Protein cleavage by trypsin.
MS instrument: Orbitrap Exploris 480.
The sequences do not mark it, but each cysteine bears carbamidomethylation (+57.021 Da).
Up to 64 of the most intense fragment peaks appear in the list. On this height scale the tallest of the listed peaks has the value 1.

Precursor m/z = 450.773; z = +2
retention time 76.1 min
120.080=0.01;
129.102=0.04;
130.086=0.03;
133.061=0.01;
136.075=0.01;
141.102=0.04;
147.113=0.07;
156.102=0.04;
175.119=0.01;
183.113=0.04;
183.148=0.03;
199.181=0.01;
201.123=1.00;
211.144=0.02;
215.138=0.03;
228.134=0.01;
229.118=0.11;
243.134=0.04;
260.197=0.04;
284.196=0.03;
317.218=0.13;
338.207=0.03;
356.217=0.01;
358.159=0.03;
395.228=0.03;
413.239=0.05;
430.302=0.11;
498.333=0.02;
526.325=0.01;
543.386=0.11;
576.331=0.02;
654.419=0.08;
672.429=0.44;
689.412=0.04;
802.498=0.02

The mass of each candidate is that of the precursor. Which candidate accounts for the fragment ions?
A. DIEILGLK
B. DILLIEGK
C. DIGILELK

A, which is DIEILGLK. Number of matched b and y ions: 8 for A, 3 for B and 4 for C.

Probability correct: 99%
Assigned peaks: y1-H2O at 129.102, y1-NH3 at 130.086, y1 at 147.113, a2 at 201.123, internal-IE-CO at 215.138, b2 at 229.118, internal-IE at 243.134, y2 at 260.197, internal-ILG at 284.196, y3 at 317.218, internal-IEI-H2O at 338.207, internal-IEI at 356.217, b3 at 358.159, internal-EILG at 413.239, y4 at 430.302, y5 at 543.386, y6-H2O at 654.419, y6 at 672.429